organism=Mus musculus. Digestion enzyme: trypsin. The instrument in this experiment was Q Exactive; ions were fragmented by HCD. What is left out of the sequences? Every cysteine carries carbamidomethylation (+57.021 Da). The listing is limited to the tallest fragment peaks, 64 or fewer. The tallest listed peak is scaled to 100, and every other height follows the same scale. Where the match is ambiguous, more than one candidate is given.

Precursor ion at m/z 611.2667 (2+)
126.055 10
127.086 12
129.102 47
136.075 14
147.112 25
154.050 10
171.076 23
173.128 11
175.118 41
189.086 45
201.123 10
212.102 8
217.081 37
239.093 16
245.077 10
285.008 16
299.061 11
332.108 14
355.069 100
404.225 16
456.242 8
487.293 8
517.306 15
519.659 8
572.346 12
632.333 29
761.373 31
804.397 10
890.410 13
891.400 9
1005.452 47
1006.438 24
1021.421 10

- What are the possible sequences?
  1. SEDEEDLGTAR (99%)

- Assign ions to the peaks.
  - 175.118: y1
- 189.086: a2
- 217.081: b2
- 245.077: int. ED
- 332.108: b3
- 404.225: y4
- 517.306: y5
- 632.333: y6
- 761.373: y7
- 890.410: y8
- 1005.452: y9

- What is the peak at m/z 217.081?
  The peak at m/z 217.081 belongs to b2, i.e. the first 2 residues (SE), charge 1+.

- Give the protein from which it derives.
  Tudor domain-containing protein 3 (Tdrd3, Q91W18), residues 349 to 359.

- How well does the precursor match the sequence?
  A theoretical m/z of 611.2651 puts the error at +2.6 ppm.